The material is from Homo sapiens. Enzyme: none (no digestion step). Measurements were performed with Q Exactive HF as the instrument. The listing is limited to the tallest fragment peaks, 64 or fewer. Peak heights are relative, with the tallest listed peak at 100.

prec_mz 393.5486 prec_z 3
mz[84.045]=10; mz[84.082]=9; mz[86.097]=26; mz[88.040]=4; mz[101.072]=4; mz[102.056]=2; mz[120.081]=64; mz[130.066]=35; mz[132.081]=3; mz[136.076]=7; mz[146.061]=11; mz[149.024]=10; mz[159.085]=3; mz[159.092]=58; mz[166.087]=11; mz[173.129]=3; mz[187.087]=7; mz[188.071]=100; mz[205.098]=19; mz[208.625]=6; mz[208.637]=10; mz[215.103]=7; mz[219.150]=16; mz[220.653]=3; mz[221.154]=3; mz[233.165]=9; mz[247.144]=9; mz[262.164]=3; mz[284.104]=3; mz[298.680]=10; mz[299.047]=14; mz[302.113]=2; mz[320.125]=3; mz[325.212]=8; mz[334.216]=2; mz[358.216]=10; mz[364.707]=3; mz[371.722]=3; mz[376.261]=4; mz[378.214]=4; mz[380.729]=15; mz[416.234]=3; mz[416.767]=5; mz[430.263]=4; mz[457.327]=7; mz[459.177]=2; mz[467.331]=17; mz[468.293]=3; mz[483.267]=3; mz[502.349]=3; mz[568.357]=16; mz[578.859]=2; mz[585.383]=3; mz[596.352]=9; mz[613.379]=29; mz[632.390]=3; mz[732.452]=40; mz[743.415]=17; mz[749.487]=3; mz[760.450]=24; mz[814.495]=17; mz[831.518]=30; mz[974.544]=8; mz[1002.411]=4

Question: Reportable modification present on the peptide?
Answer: Modifications to report: none.

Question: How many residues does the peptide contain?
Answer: A total of 9 residues.

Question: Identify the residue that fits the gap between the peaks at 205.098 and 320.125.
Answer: The gap equals 115.027 and corresponds to aspartate (D), which has a residue mass of 115.027.

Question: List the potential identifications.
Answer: KRSIQFVDW - near certain

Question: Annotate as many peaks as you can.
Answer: [(120.081, "immonium F"), (159.092, "immonium W"), (732.452, "a6"), (613.379, "b5"), (86.097, "immonium L/I"), (760.450, "b6"), (205.098, "y1"), (380.729, "b6²⁺"), (84.045, "immonium Q-NH3"), (298.680, "b5-NH3²⁺"), (84.082, "immonium K-NH3"), (596.352, "b5-NH3"), (974.544, "b8"), (187.087, "y1-H2O"), (430.263, "b7²⁺"), (88.040, "immonium D"), (101.072, "immonium Q"), (371.722, "b6-H2O²⁺"), (468.293, "b4-NH3"), (585.383, "a5"), (320.125, "y2"), (302.113, "y2-H2O")]

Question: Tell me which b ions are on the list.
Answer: b5, b6, b7 and b8.